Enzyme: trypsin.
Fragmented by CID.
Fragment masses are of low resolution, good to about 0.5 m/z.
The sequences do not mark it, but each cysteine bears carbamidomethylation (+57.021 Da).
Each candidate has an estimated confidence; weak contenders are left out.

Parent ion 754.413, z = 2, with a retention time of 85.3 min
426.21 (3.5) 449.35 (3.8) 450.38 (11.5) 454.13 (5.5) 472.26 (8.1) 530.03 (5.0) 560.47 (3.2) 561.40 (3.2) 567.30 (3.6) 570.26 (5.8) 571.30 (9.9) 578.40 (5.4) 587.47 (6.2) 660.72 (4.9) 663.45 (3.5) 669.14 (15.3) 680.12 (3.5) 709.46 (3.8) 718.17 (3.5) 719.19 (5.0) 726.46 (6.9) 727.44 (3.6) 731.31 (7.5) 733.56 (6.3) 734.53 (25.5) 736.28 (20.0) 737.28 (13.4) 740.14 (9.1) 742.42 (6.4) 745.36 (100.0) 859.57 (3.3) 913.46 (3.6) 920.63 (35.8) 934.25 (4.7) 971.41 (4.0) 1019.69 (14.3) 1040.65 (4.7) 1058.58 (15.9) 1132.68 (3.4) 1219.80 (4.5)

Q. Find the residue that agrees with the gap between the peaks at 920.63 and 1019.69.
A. The residue matching the gap of 99.06 is valine (V), residue mass 99.07.

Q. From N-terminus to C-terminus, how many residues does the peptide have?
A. Number of residues: 13.

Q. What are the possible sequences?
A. {"QCSIVWGVQPVVK[Label:13C(6)15N(2)]": "99%"}

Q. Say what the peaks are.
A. {"y4": 450.38, "b4-NH3": 472.26, "y5-NH3": 561.40, "b5-H2O": 570.26, "b5-NH3": 571.30, "y5": 578.40, "y7": 734.53, "p-H2O²⁺": 745.36, "b8-NH3": 913.46, "y8": 920.63, "y9": 1019.69, "b9-H2O": 1040.65, "b9": 1058.58, "y10": 1132.68, "y11": 1219.80}

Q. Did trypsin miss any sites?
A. Zero.

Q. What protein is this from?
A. Pyruvate kinase (pyk, Q99TG5), residues 409 to 421.